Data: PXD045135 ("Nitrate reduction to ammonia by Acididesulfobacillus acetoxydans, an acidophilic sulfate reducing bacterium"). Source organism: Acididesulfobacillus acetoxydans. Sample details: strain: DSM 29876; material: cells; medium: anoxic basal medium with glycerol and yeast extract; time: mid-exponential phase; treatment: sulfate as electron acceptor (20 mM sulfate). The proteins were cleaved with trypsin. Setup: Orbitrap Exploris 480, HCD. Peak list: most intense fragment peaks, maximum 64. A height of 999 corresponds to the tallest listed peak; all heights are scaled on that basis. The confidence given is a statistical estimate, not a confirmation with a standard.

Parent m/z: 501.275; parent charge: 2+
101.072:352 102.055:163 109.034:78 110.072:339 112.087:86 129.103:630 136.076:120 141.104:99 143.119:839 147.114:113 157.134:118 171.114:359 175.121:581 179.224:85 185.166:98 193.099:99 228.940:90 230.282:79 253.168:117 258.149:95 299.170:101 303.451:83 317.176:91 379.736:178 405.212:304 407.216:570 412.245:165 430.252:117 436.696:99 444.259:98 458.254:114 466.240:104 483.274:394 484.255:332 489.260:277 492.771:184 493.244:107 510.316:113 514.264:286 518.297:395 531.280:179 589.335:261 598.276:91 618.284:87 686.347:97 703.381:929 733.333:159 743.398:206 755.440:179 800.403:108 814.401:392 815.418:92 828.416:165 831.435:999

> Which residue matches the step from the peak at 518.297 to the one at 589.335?
A residue mass of 71.037, that of alanine (A), matches the observed gap of 71.038.

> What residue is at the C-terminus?
The residue is arginine (R).

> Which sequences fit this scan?
1) AVQNALTER [99%]

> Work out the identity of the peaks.
101.072 -> imm Q, 102.055 -> imm E, 112.087 -> imm R-NH3, 143.119 -> a2, 171.114 -> b2, 175.121 -> y1, 299.170 -> b3, 405.212 -> y3, 407.216 -> y7-H2O^2+, 466.240 -> b5-H2O, 484.255 -> b5, 518.297 -> y4, 589.335 -> y5, 686.347 -> y6-NH3, 703.381 -> y6, 831.435 -> y7